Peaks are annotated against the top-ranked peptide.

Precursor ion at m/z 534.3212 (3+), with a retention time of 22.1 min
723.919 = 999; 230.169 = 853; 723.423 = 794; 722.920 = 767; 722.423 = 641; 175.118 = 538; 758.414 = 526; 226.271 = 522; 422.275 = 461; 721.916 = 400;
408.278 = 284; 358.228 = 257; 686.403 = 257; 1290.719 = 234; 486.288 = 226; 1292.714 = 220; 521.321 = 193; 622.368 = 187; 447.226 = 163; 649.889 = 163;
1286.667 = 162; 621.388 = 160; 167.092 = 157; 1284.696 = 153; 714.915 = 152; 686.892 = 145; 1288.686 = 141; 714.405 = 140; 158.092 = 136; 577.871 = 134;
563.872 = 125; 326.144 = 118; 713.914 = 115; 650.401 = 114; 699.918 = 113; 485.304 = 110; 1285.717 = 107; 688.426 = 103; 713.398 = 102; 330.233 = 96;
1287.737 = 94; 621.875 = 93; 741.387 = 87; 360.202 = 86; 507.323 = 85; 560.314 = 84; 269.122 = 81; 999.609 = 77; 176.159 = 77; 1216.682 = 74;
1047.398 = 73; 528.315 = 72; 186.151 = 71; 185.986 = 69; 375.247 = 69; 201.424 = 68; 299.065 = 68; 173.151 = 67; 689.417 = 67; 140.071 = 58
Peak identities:
175.118  y1+ +R
360.202  y3+ +GQ
447.226  y4+ +S
560.314  y5+ +L
758.414  y7+ +PT
622.368  y9++ +QK[+229.1629]
358.228  b1+ +[+229.1629]-Q
486.288  b2+ +Q
422.275  b3++ +K[+229.1629]
521.321  b5++ +PT
577.871  b6++ +L
621.388  b7++ +S
649.889  b8++ +G
713.914  b9++ +Q
158.092  y1-NH3+
741.387  y7-NH3+
330.233  a1+
528.315  parent-H2O+++
230.169  whole tag
Best candidate: [+229.1629]-QQK[+229.1629]PTLSGQR - confident, 99%
Modifications: a TMT 6/10/11-plex tag on the N-terminus and a TMT 6/10/11-plex tag on K3
Chemical formula: C63[13C]8H123N19[15N]2O20
Monoisotopic mass: 1599.9462 Da
Explained intensity: 35%
Backbone bonds with an ion: 8 of 9
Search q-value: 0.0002
Protein match: eIF5-mimic protein 2 (BZW1, Q7L1Q6)
Measured neutral mass: 1599.942 Da
Order taken from the database: P4-T5

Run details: Species of origin: Homo sapiens. Recorded for this sample: strain: SaOS-2; material: osteosarcoma cells; tmt mix: MST4 overexpression and empty vector control, three replicates each. Enzyme used for proteolysis: trypsin. MS instrument: Orbitrap Fusion | fragmentation: HCD.